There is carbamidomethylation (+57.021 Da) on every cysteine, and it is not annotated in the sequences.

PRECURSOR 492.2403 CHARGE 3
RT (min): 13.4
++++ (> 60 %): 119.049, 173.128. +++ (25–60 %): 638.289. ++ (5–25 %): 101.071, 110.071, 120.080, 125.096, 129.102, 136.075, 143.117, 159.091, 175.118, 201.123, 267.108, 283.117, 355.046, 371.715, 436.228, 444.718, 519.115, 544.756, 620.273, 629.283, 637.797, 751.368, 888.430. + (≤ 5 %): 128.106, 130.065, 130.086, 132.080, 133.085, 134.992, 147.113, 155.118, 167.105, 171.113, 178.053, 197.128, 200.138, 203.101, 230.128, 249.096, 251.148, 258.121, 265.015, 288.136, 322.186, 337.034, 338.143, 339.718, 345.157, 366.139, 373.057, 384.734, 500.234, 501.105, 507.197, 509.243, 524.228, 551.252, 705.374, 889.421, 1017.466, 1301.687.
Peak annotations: 110.071 imm(H) | 120.080 imm(F) | 159.091 imm(W) | 173.128 a2 | 175.118 y1 | 201.123 b2 | 230.128 WA-CO internal | 251.148 HL internal | 258.121 WA internal | 267.108 Q[+0.9840]H internal | 322.186 y2 | 338.143 AQ[+0.9840]H internal | 436.228 y3 | 444.718 y7++ | 500.234 y8-H2O++ | 509.243 y8++ | 544.756 y9++ | 551.252 y4 | 620.273 y5-H2O | 629.283 y10-NH3++ | 637.797 y10++ | 638.289 y5 | 751.368 y6 | 888.430 y7 | 1017.466 y8
Putative peptide: TVWAQ[+0.9840]HLSDNFR (very high, 99%)
Calculated mass: 1473.7001 Da | Precursor error: -0.7 ppm | Explained intensity: 58% | Bonds covered: 10 of 11 | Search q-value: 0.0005 | Source protein: Large ribosomal subunit protein uL3 (rpl3, P34113) | Location: 104-115 | Taxon: Dictyostelium discoideum

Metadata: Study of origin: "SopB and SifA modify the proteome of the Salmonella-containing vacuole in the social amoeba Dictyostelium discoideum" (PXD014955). Species listed for the study: Dictyostelium discoideum and Salmonella enterica subsp. enterica serovar Typhimurium str. 14028S. The sample: fraction: gel slice 1. The digesting enzyme was trypsin. The peptide ions were fragmented by HCD; the mass spectrometer was Q Exactive.